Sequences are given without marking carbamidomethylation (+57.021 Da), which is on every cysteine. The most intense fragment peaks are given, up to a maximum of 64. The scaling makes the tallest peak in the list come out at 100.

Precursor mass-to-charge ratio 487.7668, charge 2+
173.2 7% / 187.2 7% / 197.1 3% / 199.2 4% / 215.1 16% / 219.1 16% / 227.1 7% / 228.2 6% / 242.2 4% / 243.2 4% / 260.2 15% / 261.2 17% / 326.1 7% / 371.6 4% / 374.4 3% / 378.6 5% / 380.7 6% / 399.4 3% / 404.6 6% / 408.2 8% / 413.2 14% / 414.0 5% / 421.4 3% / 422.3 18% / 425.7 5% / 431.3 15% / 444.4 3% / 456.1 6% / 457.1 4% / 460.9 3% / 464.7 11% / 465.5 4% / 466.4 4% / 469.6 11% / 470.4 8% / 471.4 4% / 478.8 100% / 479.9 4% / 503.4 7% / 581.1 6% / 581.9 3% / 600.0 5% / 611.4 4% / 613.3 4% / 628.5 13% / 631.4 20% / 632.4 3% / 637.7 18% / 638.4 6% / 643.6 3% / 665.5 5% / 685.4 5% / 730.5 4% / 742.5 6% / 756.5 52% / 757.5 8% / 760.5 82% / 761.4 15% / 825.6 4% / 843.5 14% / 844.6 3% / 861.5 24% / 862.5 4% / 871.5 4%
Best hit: ITEQRGASI
Confidence: 99%
Could also be: nothing close
Mods: none; Chemical formula: C40H71N13O15; Calculated mass: 973.5193 Da; Mass error: -0.2 ppm; Explained intensity: 64%; Backbone bonds with an ion: 8 of 8; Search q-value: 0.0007; Source protein: Lichenan-specific phosphotransferase enzyme IIA component (licA, P46319); Observed mass: 973.519 Da; Residues whose order the peaks leave open: none
Fragment matches: [(478.8, "precursor-H2O++"), (760.5, "y7"), (756.5, "b7"), (861.5, "y8"), (631.4, "y6"), (422.3, "b8++ or y8-H2O++"), (219.1, "y2"), (215.1, "b2"), (761.4, "y7 isotope"), (431.3, "y8++"), (843.5, "b8"), (628.5, "b5"), (757.5, "b7 isotope"), (187.2, "a2"), (326.1, "b3-H2O"), (503.4, "y5"), (742.5, "y7-H2O"), (685.4, "b6"), (825.6, "b8-H2O"), (862.5, "y8 isotope"), (611.4, "b5-NH3"), (844.6, "b8 isotope"), (632.4, "y6 isotope"), (197.1, "b2-H2O")]

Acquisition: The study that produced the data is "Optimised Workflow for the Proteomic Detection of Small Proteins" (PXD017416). The sample analysed here came from Bacillus subtilis subsp. subtilis str. 168. Recorded for this sample: strain: 168 trp+; material: cells; extract: Lys-C digest; method: LTQ Orbitrap Elite, CID. Method used for fragmentation: CID. MS2 resolution: low (0.5 m/z tolerance).